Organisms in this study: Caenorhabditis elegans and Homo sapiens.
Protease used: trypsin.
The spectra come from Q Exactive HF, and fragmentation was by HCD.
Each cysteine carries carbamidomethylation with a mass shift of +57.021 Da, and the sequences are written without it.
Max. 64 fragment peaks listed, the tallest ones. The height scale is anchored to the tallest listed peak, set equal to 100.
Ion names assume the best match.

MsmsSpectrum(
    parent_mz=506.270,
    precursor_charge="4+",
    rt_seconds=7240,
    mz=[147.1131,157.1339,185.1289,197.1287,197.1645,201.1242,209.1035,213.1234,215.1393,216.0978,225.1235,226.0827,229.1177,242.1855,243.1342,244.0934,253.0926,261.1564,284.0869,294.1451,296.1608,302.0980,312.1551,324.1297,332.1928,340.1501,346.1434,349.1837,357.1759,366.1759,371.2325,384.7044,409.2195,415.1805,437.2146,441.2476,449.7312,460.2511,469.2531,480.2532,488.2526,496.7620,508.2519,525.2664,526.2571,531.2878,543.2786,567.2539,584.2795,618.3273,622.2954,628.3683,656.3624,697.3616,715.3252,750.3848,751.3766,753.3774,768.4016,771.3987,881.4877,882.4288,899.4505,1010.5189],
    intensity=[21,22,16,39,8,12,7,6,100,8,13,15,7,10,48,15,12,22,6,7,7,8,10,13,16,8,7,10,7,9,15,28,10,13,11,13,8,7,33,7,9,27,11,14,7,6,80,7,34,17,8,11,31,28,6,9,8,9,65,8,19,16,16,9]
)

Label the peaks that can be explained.
m/z 147.1131: y1 +K
m/z 261.1564: y2 +N
m/z 332.1928: y3 +A
m/z 469.2531: y4 +H
m/z 584.2795: y5 +D
m/z 697.3616: y6 +L
m/z 349.1837: y6++
m/z 768.4016: y7 +A
m/z 384.7044: y7++
m/z 881.4877: y8 +I
m/z 441.2476: y8++
m/z 1010.5189: y9 +E
m/z 242.1855: b2 +KL
m/z 371.2325: b3 +E
m/z 543.2786: b5 +GD
m/z 656.3624: b6 +I
m/z 899.4505: b8 +NE
m/z 567.2539: y5-NH3
m/z 750.3848: y7-H2O
m/z 751.3766: y7-NH3
m/z 496.7620: y9-H2O++
m/z 525.2664: b5-H2O
m/z 526.2571: b5-NH3
m/z 753.3774: b7-NH3
m/z 882.4288: b8-NH3
m/z 628.3683: a6
m/z 157.1339: internal-IA-CO
m/z 185.1289: internal-IA
m/z 201.1242: internal-DI-CO
m/z 209.1035: internal-HA
m/z 215.1393: internal-LE-CO
m/z 216.0978: internal-NE-CO
m/z 225.1235: internal-LE-H2O
m/z 226.0827: internal-NE-H2O
m/z 229.1177: internal-DI
m/z 243.1342: internal-LE
m/z 244.0934: internal-NE
m/z 253.0926: internal-DH
m/z 284.0869: internal-EGD-H2O
m/z 302.0980: internal-EGD
m/z 324.1297: internal-DHA
m/z 357.1759: internal-INE
m/z 366.1759: internal-LDH
m/z 415.1805: internal-LEGD
m/z 437.2146: internal-ALDH

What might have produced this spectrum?
KLEGDINELEIALDHANK
Probability correct: 0.99
Runners-up: none

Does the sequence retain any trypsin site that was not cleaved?
1 altogether: after K1.

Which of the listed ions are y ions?
y1, y2, y3, y4, y5, y6, y7, y8 and y9.

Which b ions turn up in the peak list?
b2, b3, b5, b6 and b8.